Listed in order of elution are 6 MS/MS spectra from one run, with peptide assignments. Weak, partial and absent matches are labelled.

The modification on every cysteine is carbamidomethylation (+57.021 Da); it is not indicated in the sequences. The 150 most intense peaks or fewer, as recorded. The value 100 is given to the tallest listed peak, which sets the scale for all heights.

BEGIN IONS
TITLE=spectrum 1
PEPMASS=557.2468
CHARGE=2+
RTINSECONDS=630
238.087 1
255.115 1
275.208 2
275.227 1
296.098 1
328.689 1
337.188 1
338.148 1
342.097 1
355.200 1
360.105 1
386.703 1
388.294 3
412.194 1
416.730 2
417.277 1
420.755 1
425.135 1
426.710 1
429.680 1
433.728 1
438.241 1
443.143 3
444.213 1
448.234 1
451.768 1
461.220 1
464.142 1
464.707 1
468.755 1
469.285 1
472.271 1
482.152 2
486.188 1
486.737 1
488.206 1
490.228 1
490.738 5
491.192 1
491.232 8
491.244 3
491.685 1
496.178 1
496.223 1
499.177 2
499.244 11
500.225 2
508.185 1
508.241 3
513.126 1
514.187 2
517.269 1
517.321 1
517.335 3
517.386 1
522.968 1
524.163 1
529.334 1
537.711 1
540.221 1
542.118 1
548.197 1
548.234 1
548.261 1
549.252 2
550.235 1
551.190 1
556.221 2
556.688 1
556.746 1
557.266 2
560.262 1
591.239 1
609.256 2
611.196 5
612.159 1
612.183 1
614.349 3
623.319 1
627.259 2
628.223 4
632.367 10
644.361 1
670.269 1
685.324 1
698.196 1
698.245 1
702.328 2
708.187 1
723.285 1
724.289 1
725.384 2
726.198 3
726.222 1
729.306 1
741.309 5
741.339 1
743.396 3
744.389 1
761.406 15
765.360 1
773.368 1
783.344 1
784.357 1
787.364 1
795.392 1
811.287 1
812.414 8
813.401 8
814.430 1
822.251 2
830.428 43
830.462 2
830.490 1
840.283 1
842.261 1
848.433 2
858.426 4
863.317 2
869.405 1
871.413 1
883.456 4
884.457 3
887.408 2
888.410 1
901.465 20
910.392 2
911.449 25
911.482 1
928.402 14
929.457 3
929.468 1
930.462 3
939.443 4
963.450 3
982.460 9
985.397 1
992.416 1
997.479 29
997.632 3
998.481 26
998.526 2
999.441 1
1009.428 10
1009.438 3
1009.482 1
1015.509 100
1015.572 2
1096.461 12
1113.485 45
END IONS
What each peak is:
  275.208 y2
  388.294 y3
  464.707 y7^2+
  499.177 b5-98
  500.225 y8^2+
  517.335 y4
  548.234 prec-18^2+
  614.349 y5-18
  628.223 b6-98
  632.367 y5
  708.187 b6-18
  726.198 b6
  741.309 b7-98
  743.396 y6-18
  744.389 y6-17
  761.406 y6
  822.251 b7-17
  830.428 y7-98
  869.405 b8-98
  901.465 y8-98
  910.392 y7-18
  928.402 y7
  999.441 y8
  1113.485 prec
Interpretation: NAS(ph)EDEIKK
Chance of being right: 99%
From protein: DnaJ homolog subfamily C member 7 (DNAJC7, Q99615)
Protein positions: 391-399
Organism: Homo sapiens

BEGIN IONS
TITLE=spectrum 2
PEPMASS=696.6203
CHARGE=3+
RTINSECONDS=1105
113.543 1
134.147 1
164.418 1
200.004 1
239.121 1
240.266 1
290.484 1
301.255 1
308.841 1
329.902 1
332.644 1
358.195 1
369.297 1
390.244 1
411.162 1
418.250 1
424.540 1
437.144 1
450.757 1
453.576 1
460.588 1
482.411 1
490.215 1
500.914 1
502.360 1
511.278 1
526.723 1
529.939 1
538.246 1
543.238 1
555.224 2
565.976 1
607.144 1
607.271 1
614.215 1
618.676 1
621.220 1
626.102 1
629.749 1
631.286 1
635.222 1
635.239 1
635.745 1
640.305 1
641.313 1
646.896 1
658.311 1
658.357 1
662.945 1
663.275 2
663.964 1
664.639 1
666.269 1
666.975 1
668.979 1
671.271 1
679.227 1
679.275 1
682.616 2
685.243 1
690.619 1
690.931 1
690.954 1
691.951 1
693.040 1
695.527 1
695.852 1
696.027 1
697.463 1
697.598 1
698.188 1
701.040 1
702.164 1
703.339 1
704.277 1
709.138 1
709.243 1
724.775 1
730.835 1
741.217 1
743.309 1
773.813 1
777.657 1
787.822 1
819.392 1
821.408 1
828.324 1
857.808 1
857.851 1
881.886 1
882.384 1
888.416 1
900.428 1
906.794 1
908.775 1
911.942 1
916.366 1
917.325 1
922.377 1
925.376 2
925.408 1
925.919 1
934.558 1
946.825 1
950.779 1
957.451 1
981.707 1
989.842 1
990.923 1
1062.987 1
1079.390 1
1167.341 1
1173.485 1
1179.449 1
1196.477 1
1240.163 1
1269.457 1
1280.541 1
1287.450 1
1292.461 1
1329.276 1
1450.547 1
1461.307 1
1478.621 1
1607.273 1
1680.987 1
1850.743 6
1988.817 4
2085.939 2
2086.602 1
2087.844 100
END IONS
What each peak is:
  490.215 y7^2+
  543.238 y4
  555.224 b9^2+
  635.239 b10^2+
  635.745 b10^2+ iso1
  640.305 b6
  663.964 prec-98^3+
  690.619 prec-18^3+
  690.954 prec-18^3+ iso1
  724.775 y10^2+
  819.392 y6
  916.366 y14-18^2+
  925.376 y14^2+
  1269.457 b10
  2087.844 prec
Interpretation: THSGEKPY(ph)ECYICHAR
Chance of being right: 45%
Competing matches: THSGEKPYECY(ph)ICHAR (10%)
These differ only in where the modification sits.

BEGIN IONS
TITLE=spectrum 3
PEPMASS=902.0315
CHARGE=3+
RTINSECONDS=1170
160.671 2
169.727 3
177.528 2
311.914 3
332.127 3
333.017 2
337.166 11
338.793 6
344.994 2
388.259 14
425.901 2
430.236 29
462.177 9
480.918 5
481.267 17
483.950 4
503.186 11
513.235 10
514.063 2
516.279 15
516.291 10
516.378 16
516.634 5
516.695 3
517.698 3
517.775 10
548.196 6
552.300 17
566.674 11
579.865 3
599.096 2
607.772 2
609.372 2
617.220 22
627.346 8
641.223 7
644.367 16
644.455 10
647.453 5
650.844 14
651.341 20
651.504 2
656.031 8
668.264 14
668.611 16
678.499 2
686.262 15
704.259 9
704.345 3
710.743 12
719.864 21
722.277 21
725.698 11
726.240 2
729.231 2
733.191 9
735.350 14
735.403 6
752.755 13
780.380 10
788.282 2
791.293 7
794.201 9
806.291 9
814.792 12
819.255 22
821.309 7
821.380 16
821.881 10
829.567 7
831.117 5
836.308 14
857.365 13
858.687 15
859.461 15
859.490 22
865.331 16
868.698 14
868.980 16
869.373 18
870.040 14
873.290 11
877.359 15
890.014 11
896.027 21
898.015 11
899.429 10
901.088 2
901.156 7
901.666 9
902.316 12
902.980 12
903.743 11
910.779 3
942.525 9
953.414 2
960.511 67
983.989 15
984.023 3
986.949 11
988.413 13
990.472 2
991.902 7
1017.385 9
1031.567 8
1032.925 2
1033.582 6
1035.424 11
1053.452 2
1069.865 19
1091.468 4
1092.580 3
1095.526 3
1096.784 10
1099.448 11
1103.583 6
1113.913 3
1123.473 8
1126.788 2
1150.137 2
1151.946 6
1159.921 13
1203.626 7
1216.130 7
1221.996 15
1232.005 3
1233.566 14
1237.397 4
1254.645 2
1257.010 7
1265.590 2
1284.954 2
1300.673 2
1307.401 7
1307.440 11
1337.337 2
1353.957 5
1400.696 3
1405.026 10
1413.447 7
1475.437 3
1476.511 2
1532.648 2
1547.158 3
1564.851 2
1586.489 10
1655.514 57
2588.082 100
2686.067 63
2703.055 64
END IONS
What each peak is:
  332.127 b3
  388.259 y3
  430.236 y7^2+
  516.279 y9^2+
  548.196 b5
  617.220 b6-18
  627.346 y5-17
  644.367 y5
  650.844 y12^2+
  651.341 y12^2+ iso1
  704.259 b7-18
  722.277 b7
  791.293 b8-18
  821.380 y15^2+
  821.881 y15^2+ iso1
  859.461 y7
  869.373 prec-98^3+
  896.027 prec-18^3+
  960.511 y8
  991.902 y18^2+
  1031.567 y9
  1035.424 y19^2+
  1203.626 y11
  1237.397 b12
  1300.673 y12
  1655.514 b16-18
Interpretation: MAEESSSSSS(ph)SSS(ph)PTAATSQQQQLK
Chance of being right: 10%
Competing matches: MAEESSSSS(ph)SSSS(ph)PTAATSQQQQLK (10%); MAEESSSSSSSS(ph)S(ph)PTAATSQQQQLK (10%); MAEESSSS(ph)SSSSS(ph)PTAATSQQQQLK (10%)
These differ only in where the modification sits.

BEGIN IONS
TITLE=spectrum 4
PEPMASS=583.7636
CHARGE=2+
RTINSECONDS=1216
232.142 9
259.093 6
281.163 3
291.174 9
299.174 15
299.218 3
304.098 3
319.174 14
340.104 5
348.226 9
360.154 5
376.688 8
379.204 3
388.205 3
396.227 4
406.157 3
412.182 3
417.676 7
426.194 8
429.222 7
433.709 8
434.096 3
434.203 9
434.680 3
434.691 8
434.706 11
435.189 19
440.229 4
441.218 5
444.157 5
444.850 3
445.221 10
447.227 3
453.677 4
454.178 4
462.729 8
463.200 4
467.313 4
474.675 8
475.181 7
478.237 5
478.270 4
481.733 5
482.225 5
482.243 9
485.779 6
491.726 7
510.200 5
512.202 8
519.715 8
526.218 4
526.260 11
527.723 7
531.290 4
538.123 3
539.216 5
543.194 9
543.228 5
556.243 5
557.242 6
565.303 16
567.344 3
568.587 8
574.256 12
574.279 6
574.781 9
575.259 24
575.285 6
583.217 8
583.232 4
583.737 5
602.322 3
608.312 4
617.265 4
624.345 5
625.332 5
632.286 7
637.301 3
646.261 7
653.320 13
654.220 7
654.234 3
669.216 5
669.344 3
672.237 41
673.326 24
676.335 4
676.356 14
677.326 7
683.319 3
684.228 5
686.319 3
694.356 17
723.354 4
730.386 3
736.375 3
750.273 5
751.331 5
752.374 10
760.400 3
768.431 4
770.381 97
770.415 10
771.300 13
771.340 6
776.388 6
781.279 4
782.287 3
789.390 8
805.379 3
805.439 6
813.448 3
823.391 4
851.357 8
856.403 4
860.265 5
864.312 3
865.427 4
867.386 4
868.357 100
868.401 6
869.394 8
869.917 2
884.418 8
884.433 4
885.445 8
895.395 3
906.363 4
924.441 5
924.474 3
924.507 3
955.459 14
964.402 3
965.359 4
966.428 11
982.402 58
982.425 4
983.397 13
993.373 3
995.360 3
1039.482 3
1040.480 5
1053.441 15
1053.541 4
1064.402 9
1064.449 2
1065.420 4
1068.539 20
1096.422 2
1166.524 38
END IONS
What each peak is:
  232.142 y2
  281.163 b3-18
  299.174 b3
  319.174 y3
  379.204 b4-17
  396.227 b4
  434.680 y8^2+
  445.221 y5-98
  478.237 y10-98^2+
  478.270 b5-17
  543.194 y5
  574.256 y6-98
  575.259 prec-17^2+
  624.345 b6
  654.220 y6-18
  672.237 y6
  673.326 y7-98
  770.381 y8-98
  771.300 y7
  868.357 y8
  884.418 y9-98
  955.459 y10-98
  964.402 y9-18
  982.402 y9
  983.397 y9 iso1
  1053.441 y10
  1166.524 prec
Interpretation: IANPVEGS(ph)SGR
Chance of being right: 95%
Competing matches: IANPVEGSS(ph)GR (5%)
These differ only in where the modification sits.
From protein: Poly(rC)-binding protein 1 (PCBP1, Q15365)
Protein positions: 315-325
Organism: Homo sapiens

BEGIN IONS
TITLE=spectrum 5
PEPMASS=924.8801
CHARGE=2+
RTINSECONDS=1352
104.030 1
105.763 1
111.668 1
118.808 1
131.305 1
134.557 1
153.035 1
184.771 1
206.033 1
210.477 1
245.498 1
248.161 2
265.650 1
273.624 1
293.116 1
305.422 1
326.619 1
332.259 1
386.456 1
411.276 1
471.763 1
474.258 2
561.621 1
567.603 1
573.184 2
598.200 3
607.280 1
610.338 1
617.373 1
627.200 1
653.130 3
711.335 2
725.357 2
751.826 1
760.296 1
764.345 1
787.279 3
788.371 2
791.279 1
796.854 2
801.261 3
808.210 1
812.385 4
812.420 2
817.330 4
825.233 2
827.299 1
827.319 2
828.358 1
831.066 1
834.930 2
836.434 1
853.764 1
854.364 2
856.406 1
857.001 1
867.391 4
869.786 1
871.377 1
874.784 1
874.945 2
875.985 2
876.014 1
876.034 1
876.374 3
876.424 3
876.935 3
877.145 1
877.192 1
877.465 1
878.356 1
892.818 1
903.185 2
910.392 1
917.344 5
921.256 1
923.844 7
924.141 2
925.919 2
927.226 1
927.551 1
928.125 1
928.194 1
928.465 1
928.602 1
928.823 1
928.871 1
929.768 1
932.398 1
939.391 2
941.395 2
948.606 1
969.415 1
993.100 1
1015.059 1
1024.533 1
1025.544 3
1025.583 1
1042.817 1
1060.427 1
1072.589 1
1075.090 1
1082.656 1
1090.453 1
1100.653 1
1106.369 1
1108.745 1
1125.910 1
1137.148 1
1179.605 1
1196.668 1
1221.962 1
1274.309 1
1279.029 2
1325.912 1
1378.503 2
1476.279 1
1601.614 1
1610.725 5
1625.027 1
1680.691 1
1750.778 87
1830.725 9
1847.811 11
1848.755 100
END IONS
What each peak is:
  248.161 y2
  474.258 y4
  653.130 b5
  711.335 y12-18^2+
  725.357 y6
  796.854 y14-18^2+
  808.210 b7-17
  812.385 y7
  825.233 b7
  939.391 b9-98
  1024.533 y9
  1179.605 y11-17
  1601.614 b14
  1610.725 y14
  1848.755 prec
Interpretation: AS(ph)GNY(ph)ATVISHNPETK
Chance of being right: 60%
Competing matches: ASGNY(ph)AT(ph)VISHNPETK (30%)
These differ only in where the modification sits.
From protein: Large ribosomal subunit protein uL2 (RPL8, P62917)
Protein positions: 129-144
Organism: Homo sapiens

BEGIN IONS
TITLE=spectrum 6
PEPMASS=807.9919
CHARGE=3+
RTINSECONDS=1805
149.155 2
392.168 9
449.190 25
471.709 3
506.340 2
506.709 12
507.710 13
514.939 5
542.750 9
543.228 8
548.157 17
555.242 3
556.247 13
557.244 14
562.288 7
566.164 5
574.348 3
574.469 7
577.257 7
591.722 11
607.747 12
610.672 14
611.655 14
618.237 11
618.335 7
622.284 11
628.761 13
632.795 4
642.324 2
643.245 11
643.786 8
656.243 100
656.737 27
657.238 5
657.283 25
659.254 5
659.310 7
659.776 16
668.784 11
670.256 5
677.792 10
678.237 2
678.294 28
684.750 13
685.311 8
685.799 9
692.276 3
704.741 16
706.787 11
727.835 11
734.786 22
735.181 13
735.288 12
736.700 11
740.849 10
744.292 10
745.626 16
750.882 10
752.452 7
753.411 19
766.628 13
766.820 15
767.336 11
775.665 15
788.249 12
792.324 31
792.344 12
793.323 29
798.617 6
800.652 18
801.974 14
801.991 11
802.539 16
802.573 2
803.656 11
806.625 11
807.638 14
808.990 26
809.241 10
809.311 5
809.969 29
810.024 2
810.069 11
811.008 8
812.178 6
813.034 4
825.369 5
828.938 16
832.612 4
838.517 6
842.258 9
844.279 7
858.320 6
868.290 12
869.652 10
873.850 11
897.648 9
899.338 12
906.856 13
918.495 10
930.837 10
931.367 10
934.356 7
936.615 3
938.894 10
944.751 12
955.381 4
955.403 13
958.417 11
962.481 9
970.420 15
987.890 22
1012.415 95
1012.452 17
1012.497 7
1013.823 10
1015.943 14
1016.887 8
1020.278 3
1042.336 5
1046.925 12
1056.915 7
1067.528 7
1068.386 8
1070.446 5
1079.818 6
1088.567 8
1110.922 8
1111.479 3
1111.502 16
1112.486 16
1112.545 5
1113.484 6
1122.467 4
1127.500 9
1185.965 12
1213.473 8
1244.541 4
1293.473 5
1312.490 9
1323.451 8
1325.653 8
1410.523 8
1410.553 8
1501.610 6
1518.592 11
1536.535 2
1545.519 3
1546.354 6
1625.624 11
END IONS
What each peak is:
  392.168 y3
  449.190 y4
  506.709 y9^2+
  556.247 y10^2+
  562.288 y5
  591.722 b9^2+
  656.243 b10^2+
  659.254 b5
  668.784 y12-18^2+
  677.792 y12^2+
  685.311 b12-98^2+
  766.820 b13-98^2+
  792.324 y7
  793.323 y7 iso1
  801.991 prec-18^3+
  873.850 y15-17^2+
  930.837 b15^2+
  955.403 y8
  970.420 b8-98
  1012.415 y9
  1068.386 b8
  1111.502 y10
  1213.473 b10-98
  1293.473 b10-18
  1410.553 b11
Interpretation: REDEEES(ph)LNEVGYDDIGGCR
Chance of being right: 90%
From protein: Transitional endoplasmic reticulum ATPase (VCP, P55072)
Protein positions: 191-210
Organism: Homo sapiens

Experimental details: Source organism: Homo sapiens. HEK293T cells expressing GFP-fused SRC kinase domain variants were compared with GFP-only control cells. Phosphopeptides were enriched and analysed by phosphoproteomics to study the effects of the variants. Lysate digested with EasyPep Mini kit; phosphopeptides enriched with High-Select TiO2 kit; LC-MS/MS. Experimental condition: strain: HEK293T; material: cell lysate; extract: TiO2 phosphopeptide enrichment. The proteins had been digested by trypsin.